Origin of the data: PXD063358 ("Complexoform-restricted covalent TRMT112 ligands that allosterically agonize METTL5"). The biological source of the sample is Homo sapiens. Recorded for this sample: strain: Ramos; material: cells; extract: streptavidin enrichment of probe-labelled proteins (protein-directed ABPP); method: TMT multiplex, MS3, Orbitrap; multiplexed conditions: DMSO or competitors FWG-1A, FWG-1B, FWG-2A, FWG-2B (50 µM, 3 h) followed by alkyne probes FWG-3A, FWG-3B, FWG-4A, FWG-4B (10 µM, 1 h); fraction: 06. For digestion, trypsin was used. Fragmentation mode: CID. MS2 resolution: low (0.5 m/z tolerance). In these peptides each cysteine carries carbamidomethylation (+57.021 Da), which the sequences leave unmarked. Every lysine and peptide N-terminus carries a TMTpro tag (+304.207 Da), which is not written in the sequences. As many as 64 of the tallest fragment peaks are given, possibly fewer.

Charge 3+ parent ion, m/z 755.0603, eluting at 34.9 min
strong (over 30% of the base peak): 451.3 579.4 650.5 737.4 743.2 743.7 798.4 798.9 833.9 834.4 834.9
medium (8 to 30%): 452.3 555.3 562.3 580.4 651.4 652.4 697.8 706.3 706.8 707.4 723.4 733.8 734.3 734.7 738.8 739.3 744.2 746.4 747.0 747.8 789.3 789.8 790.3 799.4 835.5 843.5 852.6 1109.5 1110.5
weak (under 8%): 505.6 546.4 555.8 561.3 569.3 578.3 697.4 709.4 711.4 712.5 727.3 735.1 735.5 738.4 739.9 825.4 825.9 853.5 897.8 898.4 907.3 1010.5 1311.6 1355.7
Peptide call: GPSYGEDVSNTTTAQK (confidence 99%)
Mods: only the fixed ones | Elemental formula: C84[13C]14H157N21[15N]4O35 | Monoisotopic mass: 2262.1625 Da | Mass error: -1.5 ppm | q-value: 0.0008 | Protein: Protein PML (PML, P29590) | Residues the ladder does not order: G1-S3, G5-D7, S9-T11
Labelled peaks:
| m/z | ion |
|---|---|
| 451.3 | y1 |
| 579.4 | y2 |
| 650.5 | y3 |
| 852.6 | y5 |
| 546.4 | b3 |
| 709.4 | b4 |
| 1010.5 | b7 |
| 1109.5 | b8 |
| 555.3 | b8++ |
| 706.3 | b11++ |
| 561.3 | y2-H2O |
| 562.3 | y2-NH3 |
| 697.4 | b11-H2O++ |
| 798.4 | b13-H2O++ |
| 833.9 | b14-H2O++ |
| 452.3 | y1 isotope |
| 580.4 | y2 isotope |
| 651.4 | y3 isotope |
| 853.5 | y5 isotope |
| 1110.5 | b8 isotope |